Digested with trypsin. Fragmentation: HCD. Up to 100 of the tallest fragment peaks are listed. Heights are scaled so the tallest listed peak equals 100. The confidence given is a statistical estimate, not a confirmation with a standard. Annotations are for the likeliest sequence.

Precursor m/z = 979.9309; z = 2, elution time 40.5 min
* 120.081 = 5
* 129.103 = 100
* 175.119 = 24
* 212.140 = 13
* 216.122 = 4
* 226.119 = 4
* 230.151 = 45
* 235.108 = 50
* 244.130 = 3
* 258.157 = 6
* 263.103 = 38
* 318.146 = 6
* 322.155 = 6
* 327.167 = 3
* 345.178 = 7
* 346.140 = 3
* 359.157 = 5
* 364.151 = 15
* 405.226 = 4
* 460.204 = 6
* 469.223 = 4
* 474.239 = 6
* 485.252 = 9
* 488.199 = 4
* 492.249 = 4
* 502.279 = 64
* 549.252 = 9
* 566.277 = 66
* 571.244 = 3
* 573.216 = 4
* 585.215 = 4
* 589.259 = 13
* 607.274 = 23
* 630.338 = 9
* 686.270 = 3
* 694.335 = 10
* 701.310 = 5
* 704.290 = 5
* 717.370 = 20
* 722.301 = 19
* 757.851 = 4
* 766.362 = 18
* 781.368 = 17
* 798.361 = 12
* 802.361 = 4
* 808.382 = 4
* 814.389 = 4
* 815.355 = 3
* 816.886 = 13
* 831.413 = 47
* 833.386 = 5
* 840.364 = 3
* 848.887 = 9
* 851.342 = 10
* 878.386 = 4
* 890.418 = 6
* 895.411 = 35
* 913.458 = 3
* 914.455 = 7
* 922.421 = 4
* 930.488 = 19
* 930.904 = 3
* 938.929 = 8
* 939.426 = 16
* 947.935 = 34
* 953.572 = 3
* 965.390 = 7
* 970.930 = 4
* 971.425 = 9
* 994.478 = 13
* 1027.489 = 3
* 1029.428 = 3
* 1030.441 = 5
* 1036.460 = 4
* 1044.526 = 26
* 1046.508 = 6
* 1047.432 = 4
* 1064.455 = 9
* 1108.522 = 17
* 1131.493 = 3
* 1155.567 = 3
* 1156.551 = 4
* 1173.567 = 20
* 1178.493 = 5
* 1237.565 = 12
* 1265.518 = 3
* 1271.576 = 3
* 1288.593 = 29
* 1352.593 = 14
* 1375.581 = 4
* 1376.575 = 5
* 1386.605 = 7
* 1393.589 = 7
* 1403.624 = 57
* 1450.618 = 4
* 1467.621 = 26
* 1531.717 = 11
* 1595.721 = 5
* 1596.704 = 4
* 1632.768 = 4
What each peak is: imm F 120.081; y1+ 175.119; TK-H2O internal 212.140; QP internal 226.119; TK internal 230.151; a2+ 235.108; KD internal 244.130; y2-CH4SO+ 258.157; b2+ 263.103; y2+ 322.155; TKD-H2O internal 327.167; TKD internal 345.178; b3-H2O+ 346.140; KDD internal 359.157; b3+ 364.151; y3-CH4SO+ 405.226; TKDD internal 460.204; y3+ 469.223; b4-H2O+ 474.239; KDDE internal 488.199; b4+ 492.249; y4-CH4SO+ 502.279; y4-NH3+ 549.252; y4+ 566.277; b5-H2O+ 589.259; b5+ 607.274; y5-CH4SO+ 630.338; y5+ 694.335; b6-H2O+ 704.290; y6-CH4SO+ 717.370; b6+ 722.301; y13-CH4SO++ 766.362; y6+ 781.368; y13++ 798.361; y14-CH4SO++ 816.886; y7-CH4SO+ 831.413; y14-NH3++ 840.364; y14++ 848.887; b7+ 851.342; y7-NH3+ 878.386; y15-CH4SO++ 890.418; y7+ 895.411; y15++ 922.421; y8-CH4SO+ 930.488; parent-CH4SO++ 947.935; b8+ 965.390; parent-H2O++ 970.930; parent-NH3++ 971.425; y8+ 994.478; a9+ 1036.460; y9-CH4SO+ 1044.526; b9-NH3+ 1047.432; b9+ 1064.455; y9+ 1108.522; y10-CH4SO+ 1173.567; b10+ 1178.493; y10+ 1237.565; y11-CH4SO+ 1288.593; y11+ 1352.593; b12-H2O+ 1375.581; b12-NH3+ 1376.575; b12+ 1393.589; y12-CH4SO+ 1403.624; y12+ 1467.621; y13-CH4SO+ 1531.717; y13+ 1595.721; y14-CH4SO+ 1632.768
Possible peptides:
* DFTKDDENVNSQPFM(+15.99)R - 99%
Molecular formula: C82H123N23O31S; Calculated monoisotopic mass: 1957.8476 Da; Error: -0.2 ppm; Bonds covered: 15 of 15